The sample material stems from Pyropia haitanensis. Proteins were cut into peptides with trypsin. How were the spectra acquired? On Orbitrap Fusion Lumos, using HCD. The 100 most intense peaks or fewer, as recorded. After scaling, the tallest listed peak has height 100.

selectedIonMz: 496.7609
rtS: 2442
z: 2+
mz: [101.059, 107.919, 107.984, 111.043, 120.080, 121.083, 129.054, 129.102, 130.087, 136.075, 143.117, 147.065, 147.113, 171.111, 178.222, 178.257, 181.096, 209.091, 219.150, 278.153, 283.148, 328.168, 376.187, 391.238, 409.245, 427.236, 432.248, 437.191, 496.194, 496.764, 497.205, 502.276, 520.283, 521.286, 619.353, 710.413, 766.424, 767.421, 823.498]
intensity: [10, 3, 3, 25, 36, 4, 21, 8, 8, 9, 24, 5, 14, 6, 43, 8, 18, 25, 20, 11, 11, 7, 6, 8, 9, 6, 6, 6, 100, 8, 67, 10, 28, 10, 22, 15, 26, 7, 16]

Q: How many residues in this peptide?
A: 8 amino acid residues.

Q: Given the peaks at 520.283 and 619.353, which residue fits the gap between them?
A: That is a gap of 99.070, so it matches valine (V) (residue mass 99.068).

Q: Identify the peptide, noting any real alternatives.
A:
1. EPFVELMK: 99%

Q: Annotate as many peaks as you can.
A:
ion	m/z
F immonium	120.080
y4+	520.283
y6+	766.424
b2-H2O+	209.091
y5+	619.353
y1+	147.113
y2+	278.153
y4-H2O+	502.276
y4+ iso1	521.286
precursor++	496.764
y3+	391.238
y1-H2O+	129.102
y1-NH3+	130.087
y6+ iso1	767.421
int FVE	376.187
y7++	432.248
F immonium iso1	121.083